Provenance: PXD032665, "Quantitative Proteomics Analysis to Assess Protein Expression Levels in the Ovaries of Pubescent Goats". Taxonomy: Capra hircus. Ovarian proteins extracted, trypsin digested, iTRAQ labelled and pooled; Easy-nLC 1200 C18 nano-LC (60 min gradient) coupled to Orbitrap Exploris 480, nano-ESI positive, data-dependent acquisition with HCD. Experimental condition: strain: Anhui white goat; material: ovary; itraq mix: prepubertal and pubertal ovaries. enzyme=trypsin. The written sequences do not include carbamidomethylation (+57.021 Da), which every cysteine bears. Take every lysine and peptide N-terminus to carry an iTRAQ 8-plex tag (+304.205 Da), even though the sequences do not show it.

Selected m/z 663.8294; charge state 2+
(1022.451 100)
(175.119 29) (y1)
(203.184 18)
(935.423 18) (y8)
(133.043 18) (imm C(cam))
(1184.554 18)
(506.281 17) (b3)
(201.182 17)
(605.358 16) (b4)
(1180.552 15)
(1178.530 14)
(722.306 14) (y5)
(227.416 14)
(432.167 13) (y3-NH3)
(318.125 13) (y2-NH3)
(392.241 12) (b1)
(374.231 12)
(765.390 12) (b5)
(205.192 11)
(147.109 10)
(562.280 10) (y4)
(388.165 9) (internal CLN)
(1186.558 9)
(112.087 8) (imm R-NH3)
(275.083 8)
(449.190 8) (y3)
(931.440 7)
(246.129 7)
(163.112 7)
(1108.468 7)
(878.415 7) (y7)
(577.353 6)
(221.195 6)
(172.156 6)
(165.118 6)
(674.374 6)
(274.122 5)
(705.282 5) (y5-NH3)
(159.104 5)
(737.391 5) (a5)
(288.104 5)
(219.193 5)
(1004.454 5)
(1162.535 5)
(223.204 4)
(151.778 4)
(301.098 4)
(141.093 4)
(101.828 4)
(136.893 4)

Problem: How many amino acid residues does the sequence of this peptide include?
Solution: Peptide length = 9 residues.

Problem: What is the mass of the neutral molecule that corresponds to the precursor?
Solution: With 1.00728 as the proton mass, (m/z − 1.00728) × 2 = 1325.644 Da.

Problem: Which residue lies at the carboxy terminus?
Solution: R, arginine.

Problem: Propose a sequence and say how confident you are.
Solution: SGGVCLNCR
Estimated confidence: 0.99
Runners-up: -

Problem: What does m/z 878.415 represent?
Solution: Peak m/z 878.415 -> y7: the last 7 residues (GVCLNCR), charge 1+.

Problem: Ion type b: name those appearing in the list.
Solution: b1, b3, b4 and b5.

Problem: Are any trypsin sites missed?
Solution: Count: 0.